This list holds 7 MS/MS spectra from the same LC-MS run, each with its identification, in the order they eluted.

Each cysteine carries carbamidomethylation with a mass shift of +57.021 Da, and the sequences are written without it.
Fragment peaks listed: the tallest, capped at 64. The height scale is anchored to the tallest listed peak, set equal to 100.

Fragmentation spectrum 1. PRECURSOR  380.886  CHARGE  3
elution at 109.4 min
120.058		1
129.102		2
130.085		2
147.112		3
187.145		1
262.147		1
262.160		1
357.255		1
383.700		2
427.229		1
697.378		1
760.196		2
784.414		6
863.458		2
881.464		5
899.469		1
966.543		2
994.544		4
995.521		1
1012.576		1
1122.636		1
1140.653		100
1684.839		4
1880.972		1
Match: RKPGEESPLK (0.90)
Modifications: none | Chemical formula: C49H85N15O16 | Calculated monoisotopic mass: 1139.6299 Da | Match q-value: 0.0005 | Precursor neutral mass: 1139.636 Da
Labelled peaks:
120.058		1 <unassigned>
129.102		2 <y1-H2O>
130.085		2 <y1-NH3>
147.112		3 <y1>
187.145		1 <unassigned>
262.147		1 <unassigned>
262.160		1 <unassigned>
357.255		1 <y3>
383.700		2 <b7-H2O++>
427.229		1 <unassigned>
697.378		1 <b6>
760.196		2 <unassigned>
784.414		6 <b7>
863.458		2 <b8-H2O>
881.464		5 <b8>
899.469		1 <unassigned>
966.543		2 <y9-H2O>
994.544		4 <b9>
995.521		1 <unassigned>
1012.576		1 <unassigned>
1122.636		1 <unassigned>
1140.653		100 <prec>
1684.839		4 <unassigned>
1880.972		1 <unassigned>

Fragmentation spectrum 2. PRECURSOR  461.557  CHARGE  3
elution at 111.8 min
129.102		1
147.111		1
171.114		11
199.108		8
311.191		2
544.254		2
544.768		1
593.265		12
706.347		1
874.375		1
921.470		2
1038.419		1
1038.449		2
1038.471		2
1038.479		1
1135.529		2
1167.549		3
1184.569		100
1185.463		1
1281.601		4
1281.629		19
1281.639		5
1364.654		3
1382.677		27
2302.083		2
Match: TPPGRPSPNCGDK (0.90)
Modifications: only the fixed ones | Chemical formula: C56H91N19O20S | Calculated monoisotopic mass: 1381.6408 Da | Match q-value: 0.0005 | Precursor neutral mass: 1381.649 Da
Labelled peaks:
129.102		1 <y1-H2O>
147.111		1 <y1>
171.114		11 <a2>
199.108		8 <b2>
311.191		2 <unassigned>
544.254		2 <y10++>
544.768		1 <unassigned>
593.265		12 <unassigned>
706.347		1 <unassigned>
874.375		1 <y8>
921.470		2 <unassigned>
1038.419		1 <unassigned>
1038.449		2 <unassigned>
1038.471		2 <unassigned>
1038.479		1 <unassigned>
1135.529		2 <unassigned>
1167.549		3 <unassigned>
1184.569		100 <unassigned>
1185.463		1 <unassigned>
1281.601		4 <y12>
1281.629		19 <unassigned>
1281.639		5 <unassigned>
1364.654		3 <unassigned>
1382.677		27 <unassigned>
2302.083		2 <unassigned>

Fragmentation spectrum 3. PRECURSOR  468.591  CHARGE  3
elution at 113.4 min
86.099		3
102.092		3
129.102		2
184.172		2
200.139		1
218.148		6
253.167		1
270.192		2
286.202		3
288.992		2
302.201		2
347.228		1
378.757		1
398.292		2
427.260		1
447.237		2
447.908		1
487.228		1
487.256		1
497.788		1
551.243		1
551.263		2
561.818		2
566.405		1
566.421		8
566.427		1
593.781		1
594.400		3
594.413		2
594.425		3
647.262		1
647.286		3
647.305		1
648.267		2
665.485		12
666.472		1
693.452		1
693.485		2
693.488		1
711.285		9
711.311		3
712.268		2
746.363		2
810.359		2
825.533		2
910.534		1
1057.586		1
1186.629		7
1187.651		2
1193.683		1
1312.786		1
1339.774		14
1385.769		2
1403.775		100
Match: IRKPVVCGM(+15.99)EAK (0.99)
Modifications: oxidation on M9 | Chemical formula: C59H106N18O17S2 | Calculated monoisotopic mass: 1402.7425 Da | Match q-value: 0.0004 | Precursor neutral mass: 1402.751 Da
Labelled peaks:
86.099		3 <imm. L/I>
102.092		3 <unassigned>
129.102		2 <y1-H2O>
184.172		2 <unassigned>
200.139		1 <y2-H2O>
218.148		6 <y2>
253.167		1 <b2-NH3>
270.192		2 <b2>
286.202		3 <unassigned>
288.992		2 <unassigned>
302.201		2 <unassigned>
347.228		1 <unassigned>
378.757		1 <unassigned>
398.292		2 <b3>
427.260		1 <b7++>
447.237		2 <unassigned>
447.908		1 <unassigned>
487.228		1 <unassigned>
487.256		1 <y5-CH4SO>
497.788		1 <unassigned>
551.243		1 <y5>
551.263		2 <unassigned>
561.818		2 <unassigned>
566.405		1 <unassigned>
566.421		8 <a5>
566.427		1 <unassigned>
593.781		1 <unassigned>
594.400		3 <unassigned>
594.413		2 <b5>
594.425		3 <unassigned>
647.262		1 <unassigned>
647.286		3 <y6-CH4SO>
647.305		1 <unassigned>
648.267		2 <unassigned>
665.485		12 <a6>
666.472		1 <unassigned>
693.452		1 <unassigned>
693.485		2 <b6>
693.488		1 <unassigned>
711.285		9 <y6>
711.311		3 <unassigned>
712.268		2 <unassigned>
746.363		2 <y7-CH4SO>
810.359		2 <y7>
825.533		2 <unassigned>
910.534		1 <b8>
1057.586		1 <b9>
1186.629		7 <b10>
1187.651		2 <b10 iso1>
1193.683		1 <unassigned>
1312.786		1 <unassigned>
1339.774		14 <unassigned>
1385.769		2 <unassigned>
1403.775		100 <prec>

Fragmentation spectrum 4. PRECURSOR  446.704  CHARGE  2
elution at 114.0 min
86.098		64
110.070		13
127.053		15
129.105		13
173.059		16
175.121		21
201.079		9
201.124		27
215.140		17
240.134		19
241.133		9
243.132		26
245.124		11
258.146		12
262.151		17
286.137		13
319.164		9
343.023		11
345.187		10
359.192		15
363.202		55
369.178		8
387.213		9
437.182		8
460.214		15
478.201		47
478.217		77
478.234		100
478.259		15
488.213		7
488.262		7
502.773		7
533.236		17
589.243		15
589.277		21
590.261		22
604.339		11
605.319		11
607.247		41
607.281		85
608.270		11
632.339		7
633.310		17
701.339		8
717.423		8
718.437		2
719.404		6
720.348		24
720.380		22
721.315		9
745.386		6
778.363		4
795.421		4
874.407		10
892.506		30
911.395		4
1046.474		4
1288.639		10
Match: GDLEDTSR (0.99)
Modifications: none | Chemical formula: C34H57N11O17 | Calculated monoisotopic mass: 891.3934 Da | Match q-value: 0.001 | Precursor neutral mass: 891.393 Da
Labelled peaks:
86.098		64 <imm. L/I>
110.070		13 <unassigned>
127.053		15 <unassigned>
129.105		13 <unassigned>
173.059		16 <b2>
175.121		21 <y1>
201.079		9 <unassigned>
201.124		27 <unassigned>
215.140		17 <int(LE-CO)>
240.134		19 <unassigned>
241.133		9 <unassigned>
243.132		26 <int(LE)>
245.124		11 <y2-NH3>
258.146		12 <a3>
262.151		17 <y2>
286.137		13 <b3>
319.164		9 <unassigned>
343.023		11 <unassigned>
345.187		10 <y3-H2O>
359.192		15 <unassigned>
363.202		55 <y3>
369.178		8 <unassigned>
387.213		9 <unassigned>
437.182		8 <unassigned>
460.214		15 <y4-H2O>
478.201		47 <unassigned>
478.217		77 <unassigned>
478.234		100 <y4>
478.259		15 <unassigned>
488.213		7 <unassigned>
488.262		7 <unassigned>
502.773		7 <unassigned>
533.236		17 <unassigned>
589.243		15 <y5-H2O>
589.277		21 <unassigned>
590.261		22 <y5-NH3>
604.339		11 <unassigned>
605.319		11 <unassigned>
607.247		41 <unassigned>
607.281		85 <y5>
608.270		11 <unassigned>
632.339		7 <unassigned>
633.310		17 <unassigned>
701.339		8 <unassigned>
717.423		8 <unassigned>
718.437		2 <unassigned>
719.404		6 <unassigned>
720.348		24 <y6>
720.380		22 <unassigned>
721.315		9 <unassigned>
745.386		6 <unassigned>
778.363		4 <unassigned>
795.421		4 <unassigned>
874.407		10 <unassigned>
892.506		30 <unassigned>
911.395		4 <unassigned>
1046.474		4 <unassigned>
1288.639		10 <unassigned>

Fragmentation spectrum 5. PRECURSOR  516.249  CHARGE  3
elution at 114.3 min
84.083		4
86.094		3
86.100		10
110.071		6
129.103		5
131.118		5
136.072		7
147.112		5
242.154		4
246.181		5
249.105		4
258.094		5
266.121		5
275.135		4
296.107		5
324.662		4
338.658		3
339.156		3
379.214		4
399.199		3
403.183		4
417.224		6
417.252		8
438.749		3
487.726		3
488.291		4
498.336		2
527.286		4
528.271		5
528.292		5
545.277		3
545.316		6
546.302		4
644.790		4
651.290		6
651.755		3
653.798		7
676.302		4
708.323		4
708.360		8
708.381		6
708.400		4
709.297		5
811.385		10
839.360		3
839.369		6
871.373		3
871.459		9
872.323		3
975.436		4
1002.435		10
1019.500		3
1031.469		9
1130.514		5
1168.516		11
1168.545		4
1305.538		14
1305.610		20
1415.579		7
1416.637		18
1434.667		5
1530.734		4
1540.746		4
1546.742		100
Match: IQHHCYYQGNVK (0.99)
Modifications: only the fixed ones | Chemical formula: C68H99N21O19S | Calculated monoisotopic mass: 1545.7147 Da | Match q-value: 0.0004 | Precursor neutral mass: 1545.725 Da
Labelled peaks:
84.083		4 <imm. K-NH3>
86.094		3 <imm. L/I>
86.100		10 <unassigned>
110.071		6 <imm. H>
129.103		5 <y1-H2O>
131.118		5 <unassigned>
136.072		7 <unassigned>
147.112		5 <y1>
242.154		4 <b2>
246.181		5 <y2>
249.105		4 <unassigned>
258.094		5 <unassigned>
266.121		5 <unassigned>
275.135		4 <unassigned>
296.107		5 <unassigned>
324.662		4 <unassigned>
338.658		3 <b5++>
339.156		3 <unassigned>
379.214		4 <b3>
399.199		3 <int(QGNV)>
403.183		4 <int(QHH)>
417.224		6 <unassigned>
417.252		8 <y4>
438.749		3 <unassigned>
487.726		3 <unassigned>
488.291		4 <unassigned>
498.336		2 <unassigned>
527.286		4 <unassigned>
528.271		5 <y5-NH3>
528.292		5 <unassigned>
545.277		3 <unassigned>
545.316		6 <y5>
546.302		4 <unassigned>
644.790		4 <y10-NH3++>
651.290		6 <b10++>
651.755		3 <unassigned>
653.798		7 <unassigned>
676.302		4 <b5>
708.323		4 <unassigned>
708.360		8 <y6>
708.381		6 <unassigned>
708.400		4 <unassigned>
709.297		5 <unassigned>
811.385		10 <a6>
839.360		3 <b6>
839.369		6 <unassigned>
871.373		3 <unassigned>
871.459		9 <y7>
872.323		3 <unassigned>
975.436		4 <unassigned>
1002.435		10 <b7>
1019.500		3 <unassigned>
1031.469		9 <y8>
1130.514		5 <b8>
1168.516		11 <y9>
1168.545		4 <unassigned>
1305.538		14 <unassigned>
1305.610		20 <y10>
1415.579		7 <unassigned>
1416.637		18 <y11-NH3>
1434.667		5 <unassigned>
1530.734		4 <unassigned>
1540.746		4 <unassigned>
1546.742		100 <prec>

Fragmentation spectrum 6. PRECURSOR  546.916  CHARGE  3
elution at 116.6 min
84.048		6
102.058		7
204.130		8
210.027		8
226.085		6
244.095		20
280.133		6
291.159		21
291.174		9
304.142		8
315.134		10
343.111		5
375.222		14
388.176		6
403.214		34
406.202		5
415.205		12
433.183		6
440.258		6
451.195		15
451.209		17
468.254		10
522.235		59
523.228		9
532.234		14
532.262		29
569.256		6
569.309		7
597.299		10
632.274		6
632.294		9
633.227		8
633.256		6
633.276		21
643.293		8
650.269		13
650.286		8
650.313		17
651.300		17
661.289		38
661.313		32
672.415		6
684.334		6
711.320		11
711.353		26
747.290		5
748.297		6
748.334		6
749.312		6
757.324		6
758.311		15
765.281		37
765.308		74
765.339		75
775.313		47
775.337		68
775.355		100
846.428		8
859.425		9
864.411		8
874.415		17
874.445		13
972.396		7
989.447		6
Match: RM(+15.99)VEENVDQACSGK (0.99)
Modifications: oxidation on M2 | Chemical formula: C63H107N21O26S2 | Calculated monoisotopic mass: 1637.7138 Da | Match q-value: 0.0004 | Precursor neutral mass: 1637.726 Da
Labelled peaks:
84.048		6 <unassigned>
102.058		7 <imm. E>
204.130		8 <y2>
210.027		8 <unassigned>
226.085		6 <int(EN-H2O)>
244.095		20 <int(EN)>
280.133		6 <unassigned>
291.159		21 <y3>
291.174		9 <unassigned>
304.142		8 <b2>
315.134		10 <int(DQA)>
343.111		5 <unassigned>
375.222		14 <a3>
388.176		6 <b6++>
403.214		34 <b3>
406.202		5 <unassigned>
415.205		12 <unassigned>
433.183		6 <y4-H2O>
440.258		6 <unassigned>
451.195		15 <y4>
451.209		17 <unassigned>
468.254		10 <b4-CH4SO>
522.235		59 <y5>
523.228		9 <unassigned>
532.234		14 <unassigned>
532.262		29 <b4>
569.256		6 <unassigned>
569.309		7 <unassigned>
597.299		10 <b5-CH4SO>
632.274		6 <y6-H2O>
632.294		9 <unassigned>
633.227		8 <unassigned>
633.256		6 <y6-NH3>
633.276		21 <unassigned>
643.293		8 <b5-H2O>
650.269		13 <unassigned>
650.286		8 <y6>
650.313		17 <unassigned>
651.300		17 <unassigned>
661.289		38 <b5>
661.313		32 <unassigned>
672.415		6 <unassigned>
684.334		6 <unassigned>
711.320		11 <unassigned>
711.353		26 <unassigned>
747.290		5 <y7-H2O>
748.297		6 <y7-NH3>
748.334		6 <unassigned>
749.312		6 <y7-NH3 iso1>
757.324		6 <b6-H2O>
758.311		15 <b6-NH3>
765.281		37 <unassigned>
765.308		74 <y7>
765.339		75 <unassigned>
775.313		47 <unassigned>
775.337		68 <b6>
775.355		100 <unassigned>
846.428		8 <unassigned>
859.425		9 <unassigned>
864.411		8 <y8>
874.415		17 <b7>
874.445		13 <unassigned>
972.396		7 <b8-NH3>
989.447		6 <b8>

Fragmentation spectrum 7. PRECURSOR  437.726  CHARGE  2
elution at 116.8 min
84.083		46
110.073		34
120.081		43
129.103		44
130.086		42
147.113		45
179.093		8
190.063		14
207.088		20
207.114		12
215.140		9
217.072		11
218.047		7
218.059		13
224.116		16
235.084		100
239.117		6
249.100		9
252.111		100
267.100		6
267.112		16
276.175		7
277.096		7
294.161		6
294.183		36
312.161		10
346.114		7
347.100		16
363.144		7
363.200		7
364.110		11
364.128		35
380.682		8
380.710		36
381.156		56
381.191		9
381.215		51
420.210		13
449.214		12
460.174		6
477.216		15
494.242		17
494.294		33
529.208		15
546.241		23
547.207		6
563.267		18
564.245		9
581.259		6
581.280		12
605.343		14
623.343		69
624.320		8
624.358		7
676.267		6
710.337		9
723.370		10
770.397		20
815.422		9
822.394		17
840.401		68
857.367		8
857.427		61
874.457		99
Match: NHEISFK (0.99)
Modifications: none | Chemical formula: C39H59N11O12 | Calculated monoisotopic mass: 873.4345 Da | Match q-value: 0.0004 | Precursor neutral mass: 873.437 Da
Labelled peaks:
84.083		46 <imm. K-NH3>
110.073		34 <imm. H>
120.081		43 <imm. F>
129.103		44 <y1-H2O>
130.086		42 <y1-NH3>
147.113		45 <y1>
179.093		8 <unassigned>
190.063		14 <unassigned>
207.088		20 <unassigned>
207.114		12 <unassigned>
215.140		9 <unassigned>
217.072		11 <unassigned>
218.047		7 <unassigned>
218.059		13 <unassigned>
224.116		16 <a2>
235.084		100 <b2-NH3>
239.117		6 <b4-NH3++>
249.100		9 <int(HE-H2O)>
252.111		100 <b2>
267.100		6 <unassigned>
267.112		16 <int(HE)>
276.175		7 <y2-H2O>
277.096		7 <unassigned>
294.161		6 <unassigned>
294.183		36 <y2>
312.161		10 <unassigned>
346.114		7 <unassigned>
347.100		16 <unassigned>
363.144		7 <b3-H2O>
363.200		7 <y3-H2O>
364.110		11 <unassigned>
364.128		35 <b3-NH3>
380.682		8 <unassigned>
380.710		36 <y6++>
381.156		56 <b3>
381.191		9 <unassigned>
381.215		51 <y3>
420.210		13 <unassigned>
449.214		12 <unassigned>
460.174		6 <unassigned>
477.216		15 <b4-NH3>
494.242		17 <b4>
494.294		33 <y4>
529.208		15 <unassigned>
546.241		23 <unassigned>
547.207		6 <unassigned>
563.267		18 <b5-H2O>
564.245		9 <b5-NH3>
581.259		6 <b5>
581.280		12 <unassigned>
605.343		14 <y5-H2O>
623.343		69 <y5>
624.320		8 <unassigned>
624.358		7 <unassigned>
676.267		6 <unassigned>
710.337		9 <b6-H2O>
723.370		10 <unassigned>
770.397		20 <unassigned>
815.422		9 <unassigned>
822.394		17 <unassigned>
840.401		68 <unassigned>
857.367		8 <unassigned>
857.427		61 <unassigned>
874.457		99 <prec>

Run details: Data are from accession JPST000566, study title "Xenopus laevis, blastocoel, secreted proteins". Sample origin: Xenopus laevis. Proteome analysis of blastocoel fluid from Xenopus laevis embryos to identify secreted proteins, using sensitive nanoLC-MS/MS with miniaturized spray columns. Cleaved with trypsin.